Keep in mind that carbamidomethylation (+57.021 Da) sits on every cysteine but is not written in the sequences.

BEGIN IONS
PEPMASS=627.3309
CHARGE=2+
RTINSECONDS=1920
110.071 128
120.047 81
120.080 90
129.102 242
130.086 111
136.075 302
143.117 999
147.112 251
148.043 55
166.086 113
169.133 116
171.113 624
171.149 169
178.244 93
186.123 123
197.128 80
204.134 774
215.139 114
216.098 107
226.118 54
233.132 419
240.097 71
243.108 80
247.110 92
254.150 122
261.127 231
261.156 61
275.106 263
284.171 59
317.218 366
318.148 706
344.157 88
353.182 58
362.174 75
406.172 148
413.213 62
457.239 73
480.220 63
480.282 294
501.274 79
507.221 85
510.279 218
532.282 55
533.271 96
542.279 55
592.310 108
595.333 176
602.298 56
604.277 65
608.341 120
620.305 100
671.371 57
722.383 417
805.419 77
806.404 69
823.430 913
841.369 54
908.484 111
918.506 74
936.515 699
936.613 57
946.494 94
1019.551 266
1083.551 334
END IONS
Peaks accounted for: 147.11: y1 | 204.13: y2 | 317.22: y3 | 480.28: y4 | 608.34: y5 | 722.38: y6 | 823.43: y7 | 936.52: y8 | 1083.55: y9 | 542.28: y9²⁺ | 171.11: b2 | 318.15: b3 | 532.28: b5 | 129.10: y1-H2O | 130.09: y1-NH3 | 186.12: y2-H2O | 353.18: y6-NH3²⁺ | 805.42: y7-H2O | 806.40: y7-NH3 | 918.51: y8-H2O | 1019.55: y9-CH4SO | 510.28: y9-CH4SO²⁺ | 533.27: y9-H2O²⁺ | 254.15: b3-CH4SO | 143.12: a2 | 595.33: precursor-CH4SO²⁺ | 197.13: int(LT-H2O) | 215.14: int(LT) | 216.10: int(TN) | 233.13: int(M[+15.9949]L-CO) | 243.11: int(NQ) | 247.11: int(VM[+15.9949]) | 261.13: int(M[+15.9949]L) | 344.16: int(TNQ) | 362.17: int(M[+15.9949]LT) | 406.17: int(NQY) | 457.24: int(LTNQ) | 507.22: int(TNQY) | 136.08: imm(Y)
Sequence: AVM[+15.9949]LTNQYLGK (firm)
Modified residues: oxidation on M3
Formula: C55H92N14O17S
Calculated monoisotopic mass: 1252.6486 Da
Stretches of unproven order: A1-V2

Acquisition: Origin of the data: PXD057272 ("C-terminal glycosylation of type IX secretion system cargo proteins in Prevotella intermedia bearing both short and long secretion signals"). The sample was sourced from Prevotella intermedia ATCC 25611 = DSM 20706. Experimental condition: strain: ATCC 25611; medium: brain-heart infusion and tryptic soy broth with hemin, vitamin K and cysteine; time: 24 h growth. Digest: trypsin. Acquisition was done on Orbitrap Fusion Lumos.